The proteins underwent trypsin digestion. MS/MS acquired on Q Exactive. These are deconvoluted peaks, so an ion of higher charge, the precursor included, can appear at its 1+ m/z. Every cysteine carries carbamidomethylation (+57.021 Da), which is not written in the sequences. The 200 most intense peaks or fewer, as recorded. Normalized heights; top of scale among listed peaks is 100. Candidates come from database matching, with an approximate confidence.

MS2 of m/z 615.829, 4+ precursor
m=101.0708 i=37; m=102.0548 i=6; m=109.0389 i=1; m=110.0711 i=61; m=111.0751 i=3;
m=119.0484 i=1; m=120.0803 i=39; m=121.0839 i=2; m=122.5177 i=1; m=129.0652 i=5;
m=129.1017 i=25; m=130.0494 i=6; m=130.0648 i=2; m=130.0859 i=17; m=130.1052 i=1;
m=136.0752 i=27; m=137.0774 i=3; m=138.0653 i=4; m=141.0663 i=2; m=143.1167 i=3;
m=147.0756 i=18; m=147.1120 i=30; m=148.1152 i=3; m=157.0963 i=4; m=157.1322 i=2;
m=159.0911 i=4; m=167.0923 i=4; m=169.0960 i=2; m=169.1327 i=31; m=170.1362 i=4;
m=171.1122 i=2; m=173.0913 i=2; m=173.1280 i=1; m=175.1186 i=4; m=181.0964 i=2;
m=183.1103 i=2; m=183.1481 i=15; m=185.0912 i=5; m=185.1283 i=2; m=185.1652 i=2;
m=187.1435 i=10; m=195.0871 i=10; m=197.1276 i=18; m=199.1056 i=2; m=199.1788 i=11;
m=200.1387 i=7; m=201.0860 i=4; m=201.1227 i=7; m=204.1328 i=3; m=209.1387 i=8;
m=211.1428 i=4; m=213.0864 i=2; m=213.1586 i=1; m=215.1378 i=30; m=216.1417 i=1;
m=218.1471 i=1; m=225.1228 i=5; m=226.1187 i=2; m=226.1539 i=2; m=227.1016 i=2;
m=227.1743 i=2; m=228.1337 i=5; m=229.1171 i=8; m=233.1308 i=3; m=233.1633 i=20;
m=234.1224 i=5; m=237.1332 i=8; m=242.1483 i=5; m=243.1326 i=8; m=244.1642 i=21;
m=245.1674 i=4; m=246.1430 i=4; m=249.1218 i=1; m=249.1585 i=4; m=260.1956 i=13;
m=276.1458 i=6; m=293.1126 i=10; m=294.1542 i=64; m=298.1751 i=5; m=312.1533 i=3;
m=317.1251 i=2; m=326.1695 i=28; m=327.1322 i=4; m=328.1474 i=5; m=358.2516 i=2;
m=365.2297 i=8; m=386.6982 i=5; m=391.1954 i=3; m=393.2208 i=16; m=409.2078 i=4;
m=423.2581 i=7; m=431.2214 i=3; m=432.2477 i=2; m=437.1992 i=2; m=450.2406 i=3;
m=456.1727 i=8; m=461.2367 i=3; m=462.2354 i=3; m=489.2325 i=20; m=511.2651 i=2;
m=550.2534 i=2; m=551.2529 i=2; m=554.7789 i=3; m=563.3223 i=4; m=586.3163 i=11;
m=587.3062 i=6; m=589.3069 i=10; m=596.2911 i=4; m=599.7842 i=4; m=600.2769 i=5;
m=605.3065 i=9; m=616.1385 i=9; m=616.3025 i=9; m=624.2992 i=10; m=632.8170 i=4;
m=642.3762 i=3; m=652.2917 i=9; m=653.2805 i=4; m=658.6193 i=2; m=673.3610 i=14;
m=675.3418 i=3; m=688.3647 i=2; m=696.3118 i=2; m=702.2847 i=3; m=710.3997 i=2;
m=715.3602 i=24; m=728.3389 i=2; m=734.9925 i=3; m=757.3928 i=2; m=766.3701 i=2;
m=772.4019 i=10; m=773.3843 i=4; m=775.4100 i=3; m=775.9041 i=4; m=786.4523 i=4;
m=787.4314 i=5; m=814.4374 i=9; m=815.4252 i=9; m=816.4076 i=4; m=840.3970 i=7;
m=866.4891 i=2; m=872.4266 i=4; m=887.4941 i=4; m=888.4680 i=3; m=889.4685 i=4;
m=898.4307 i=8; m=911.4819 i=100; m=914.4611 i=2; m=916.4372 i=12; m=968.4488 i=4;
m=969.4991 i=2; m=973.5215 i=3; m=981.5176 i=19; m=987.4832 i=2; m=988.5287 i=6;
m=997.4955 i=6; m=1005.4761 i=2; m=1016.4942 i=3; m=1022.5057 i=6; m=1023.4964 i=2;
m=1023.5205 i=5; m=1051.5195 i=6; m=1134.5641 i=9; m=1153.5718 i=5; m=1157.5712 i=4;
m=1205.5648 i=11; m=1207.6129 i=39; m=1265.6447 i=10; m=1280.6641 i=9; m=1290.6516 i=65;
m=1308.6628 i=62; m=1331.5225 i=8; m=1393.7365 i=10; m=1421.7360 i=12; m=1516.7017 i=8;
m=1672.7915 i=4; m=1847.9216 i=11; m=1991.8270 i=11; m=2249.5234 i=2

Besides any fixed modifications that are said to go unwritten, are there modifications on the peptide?
The answer is yes: deamidation on Q11.

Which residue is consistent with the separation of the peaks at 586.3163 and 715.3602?
Gap 129.0439: glutamate (E), residue mass 129.0426.

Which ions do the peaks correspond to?
y1 +K at 147.1120, y2 +I at 260.1956, y3 +Y at 423.2581, y4 +Y at 586.3163, y5 +E at 715.3602, y7 +PV at 911.4819, b2 +VG at 157.0963, b3 +H at 294.1542, b4 +V at 393.2208, b5 +G at 450.2406, b6 +L at 563.3223, b7 +F at 710.3997, b8 +R at 866.4891, b9 +D at 981.5176, b11 +PQ(deam) at 1207.6129, b12 +T at 1308.6628, b13 +L at 1421.7360, b14²⁺ +Q at 775.4100, y1-NH3 at 130.0859, y8-NH3 at 1022.5057, y8-H2O²⁺ at 511.2651, b3-H2O at 276.1458, b12-H2O at 1290.6516, b15-NH3²⁺ at 815.4252, a2 at 129.1017, a4 at 365.2297, a12 at 1280.6641, int(GL-CO) at 143.1167, int(GH-CO) at 167.0923, int(PV-CO) at 169.1327, int(GL) at 171.1122, int(DP-CO) at 185.0912, int(TL-CO) at 187.1435, int(GH) at 195.0871, int(PV) at 197.1276, int(PQ(deam)-CO) at 199.1056, int(VE-CO) at 201.1227, int(HV-CO) at 209.1387, int(DP) at 213.0864, int(TL) at 215.1378, int(QP) at 226.1187, int(PQ(deam)) at 227.1016, int(VE) at 229.1171, int(HV) at 237.1332, int(LQ) at 242.1483, int(EY) at 293.1126, int(PVE) at 326.1695, int(YY) at 327.1322, int(PQ(deam)T) at 328.1474, int(EYY) at 456.1727, int(PVEY) at 489.2325, int(PVEYY) at 652.2917, imm(Q) at 101.0708, imm(E) at 102.0548, imm(H) at 110.0711, imm(F) at 120.0803, imm(Y) at 136.0752, imm(H) M+1 at 111.0751, imm(F) M+1 at 121.0839, imm(Y) M+1 at 137.0774, y1 M+1 at 148.1152, int(PV-CO) M+1 at 170.1362, int(TL) M+1 at 216.1417

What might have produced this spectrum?
VGHVGLFRDPQ(deam)TLQPVEYYIK - 98%

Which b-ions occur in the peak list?
b2, b3, b4, b5, b6, b7, b8, b9, b11, b12, b13 and b14.

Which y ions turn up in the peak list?
y1, y2, y3, y4, y5 and y7.

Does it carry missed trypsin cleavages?
1 (after R8).

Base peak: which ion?
m/z 911.4819 is y7: the last 7 residues (PVEYYIK), charge 1+.